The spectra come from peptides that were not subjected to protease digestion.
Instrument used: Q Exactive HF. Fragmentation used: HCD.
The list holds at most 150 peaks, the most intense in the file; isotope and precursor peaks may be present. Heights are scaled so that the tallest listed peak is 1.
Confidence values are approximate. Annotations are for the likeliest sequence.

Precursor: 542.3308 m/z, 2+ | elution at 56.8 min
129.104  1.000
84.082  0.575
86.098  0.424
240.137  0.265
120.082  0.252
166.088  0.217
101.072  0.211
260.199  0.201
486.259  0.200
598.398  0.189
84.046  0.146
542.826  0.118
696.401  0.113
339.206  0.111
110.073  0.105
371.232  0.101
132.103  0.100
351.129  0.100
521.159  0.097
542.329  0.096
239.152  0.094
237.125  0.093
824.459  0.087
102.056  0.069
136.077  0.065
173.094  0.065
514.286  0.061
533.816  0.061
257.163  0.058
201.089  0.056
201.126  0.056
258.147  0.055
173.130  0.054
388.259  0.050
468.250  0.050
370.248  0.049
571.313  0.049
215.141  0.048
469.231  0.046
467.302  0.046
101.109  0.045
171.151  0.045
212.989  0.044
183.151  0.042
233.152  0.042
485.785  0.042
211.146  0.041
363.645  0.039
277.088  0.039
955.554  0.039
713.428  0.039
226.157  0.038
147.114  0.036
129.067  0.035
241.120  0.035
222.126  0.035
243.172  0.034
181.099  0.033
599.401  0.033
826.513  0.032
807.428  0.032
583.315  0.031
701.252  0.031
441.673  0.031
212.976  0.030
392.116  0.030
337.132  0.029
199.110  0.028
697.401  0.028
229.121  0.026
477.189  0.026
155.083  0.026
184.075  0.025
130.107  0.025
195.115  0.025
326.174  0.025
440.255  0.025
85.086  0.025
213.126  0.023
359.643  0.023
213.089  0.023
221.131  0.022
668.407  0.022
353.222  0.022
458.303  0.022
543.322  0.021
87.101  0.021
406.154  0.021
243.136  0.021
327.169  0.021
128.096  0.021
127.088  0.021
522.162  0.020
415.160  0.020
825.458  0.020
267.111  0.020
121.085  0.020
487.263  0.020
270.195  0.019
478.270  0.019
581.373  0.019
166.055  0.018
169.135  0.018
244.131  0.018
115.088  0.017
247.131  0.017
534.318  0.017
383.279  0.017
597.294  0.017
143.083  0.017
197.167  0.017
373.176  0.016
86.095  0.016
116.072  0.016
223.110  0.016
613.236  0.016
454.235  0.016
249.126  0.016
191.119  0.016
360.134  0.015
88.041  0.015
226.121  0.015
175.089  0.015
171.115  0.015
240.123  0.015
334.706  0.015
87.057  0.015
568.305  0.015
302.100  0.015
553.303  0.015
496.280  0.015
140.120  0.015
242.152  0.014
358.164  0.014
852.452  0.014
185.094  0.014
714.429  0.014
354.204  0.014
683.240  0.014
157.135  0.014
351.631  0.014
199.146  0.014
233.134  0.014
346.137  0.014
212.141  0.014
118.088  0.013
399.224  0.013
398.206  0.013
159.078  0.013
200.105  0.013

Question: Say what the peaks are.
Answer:
84.046  immonium E-H2O
84.082  immonium K-NH3
85.086  immonium K-NH3 13C
86.098  immonium L/I
87.101  immonium L/I 13C
88.041  immonium D
101.072  immonium Q
101.109  a1
102.056  immonium E
132.103  y1
240.137  b2-H2O
241.120  b2-NH3
243.172  y2-NH3
258.147  b2
260.199  y2
326.174  int(LDP)
339.206  int(PIQ)
353.222  b3-H2O
354.204  b3-NH3
358.164  int(ELD)
370.248  y3-H2O
371.232  b3
388.259  y3
454.235  int(DPIQ)
467.302  int(PIQK)
468.250  b4-H2O
469.231  b4-NH3
486.259  b4
487.263  b4 13C
533.816  precursor-NH3²⁺
534.318  precursor-NH3²⁺ 13C
542.329  precursor²⁺
542.826  precursor²⁺ 13C
543.322  precursor²⁺ 13C2
581.373  y5-NH3
583.315  b5
598.398  y5
599.401  y5 13C
668.407  a6
696.401  b6
697.401  b6 13C
713.428  y6
714.429  y6 13C
807.428  b7-NH3
824.459  b7
825.458  b7 13C
826.513  y7
955.554  y8

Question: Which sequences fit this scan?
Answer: KELDPIQKL 99%

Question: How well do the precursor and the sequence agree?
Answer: Compared with the calculated m/z (542.3241), the error amounts to +12.4 ppm.